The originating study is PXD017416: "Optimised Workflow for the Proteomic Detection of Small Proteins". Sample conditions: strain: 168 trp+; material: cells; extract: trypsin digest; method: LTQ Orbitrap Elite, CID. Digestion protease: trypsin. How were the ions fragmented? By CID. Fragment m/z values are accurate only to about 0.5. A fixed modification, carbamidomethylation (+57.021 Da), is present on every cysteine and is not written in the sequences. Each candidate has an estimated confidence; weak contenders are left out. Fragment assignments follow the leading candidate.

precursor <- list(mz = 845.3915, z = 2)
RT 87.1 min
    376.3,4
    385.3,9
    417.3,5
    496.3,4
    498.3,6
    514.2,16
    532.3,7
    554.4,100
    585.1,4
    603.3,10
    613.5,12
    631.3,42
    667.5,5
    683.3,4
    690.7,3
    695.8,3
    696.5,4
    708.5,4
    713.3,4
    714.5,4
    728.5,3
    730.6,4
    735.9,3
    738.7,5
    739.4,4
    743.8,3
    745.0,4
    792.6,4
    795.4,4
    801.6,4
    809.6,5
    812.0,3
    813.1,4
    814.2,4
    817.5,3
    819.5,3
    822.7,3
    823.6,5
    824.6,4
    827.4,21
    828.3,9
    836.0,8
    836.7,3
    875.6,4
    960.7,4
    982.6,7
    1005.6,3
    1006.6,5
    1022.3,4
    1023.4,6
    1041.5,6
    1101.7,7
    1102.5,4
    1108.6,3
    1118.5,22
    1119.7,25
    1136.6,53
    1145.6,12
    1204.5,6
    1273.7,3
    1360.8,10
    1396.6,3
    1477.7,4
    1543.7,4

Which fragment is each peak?
554.4,y4
667.5,y5 +I
738.7,y6 +A
982.6,y8 +ED
1145.6,y9 +Y
1273.7,y10 +Q
1360.8,y11 +S
745.0,y12++ +Q
417.3,b4
708.5,b6 +QY
1023.4,b9 +EDA
1136.6,b10 +I
1396.6,b12 +PY
1543.7,b13 +F
819.5,b7-H2O
1005.6,b9-H2O
1006.6,b9-NH3
1118.5,b10-H2O
1119.7,b10-NH3
1108.6,a10

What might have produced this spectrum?
1. NSQSQYEDAIPYFK 99%

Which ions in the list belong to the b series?
b4, b6, b9, b10, b12 and b13.

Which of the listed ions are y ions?
y4, y5, y6, y8, y9, y10, y11 and y12.

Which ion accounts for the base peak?
The peak at m/z 554.4 is y4: the last 4 residues (PYFK), charge 1+.